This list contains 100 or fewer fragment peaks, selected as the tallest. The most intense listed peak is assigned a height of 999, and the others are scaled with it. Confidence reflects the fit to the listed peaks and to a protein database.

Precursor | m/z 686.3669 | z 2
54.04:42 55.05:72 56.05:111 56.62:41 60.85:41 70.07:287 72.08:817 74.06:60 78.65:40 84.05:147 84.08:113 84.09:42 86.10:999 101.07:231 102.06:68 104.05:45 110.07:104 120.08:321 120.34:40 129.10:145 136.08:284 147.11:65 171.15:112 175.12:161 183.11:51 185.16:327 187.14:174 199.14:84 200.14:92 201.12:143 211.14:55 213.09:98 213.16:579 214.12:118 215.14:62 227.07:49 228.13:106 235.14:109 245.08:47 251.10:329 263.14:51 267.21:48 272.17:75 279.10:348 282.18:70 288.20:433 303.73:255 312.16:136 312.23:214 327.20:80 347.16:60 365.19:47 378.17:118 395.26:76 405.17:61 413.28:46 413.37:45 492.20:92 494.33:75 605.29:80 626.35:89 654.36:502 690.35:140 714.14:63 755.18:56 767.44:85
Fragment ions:
* 86.10 = L/I immonium
* 72.08 = V immonium
* 654.36 = y6
* 288.20 = y2
* 279.10 = b2
* 251.10 = a2
* 70.07 = P immonium
* 136.08 = Y immonium
* 175.12 = y1
* 378.17 = b3
* 214.12 = VN internal
* 235.14 = YV-CO internal
* 228.13 = NI internal
* 200.14 = NI-CO internal
* 767.44 = y7
* 605.29 = b5
* 327.20 = VNI internal
* 211.14 = IP internal
* 263.14 = YV internal
First choice: DYVNIIPPGDIR
Conf.: 0.99
Modified residues: none
Formula: C62H98N16O19
Explained intensity: 50%
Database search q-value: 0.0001
Species: Fructobacillus tropaeoli

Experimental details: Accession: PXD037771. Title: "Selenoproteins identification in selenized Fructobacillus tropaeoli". In terms of species, the sample is from Fructobacillus tropaeoli. Sample conditions: strain: CRL 2034; material: cell-free extract; medium: MRSf; time: 24 h growth; extract: size-exclusion chromatography selenium peak fraction, trypsin digest. The peptides come from proteins digested with trypsin. Which instrument and fragmentation? Q Exactive HF and HCD.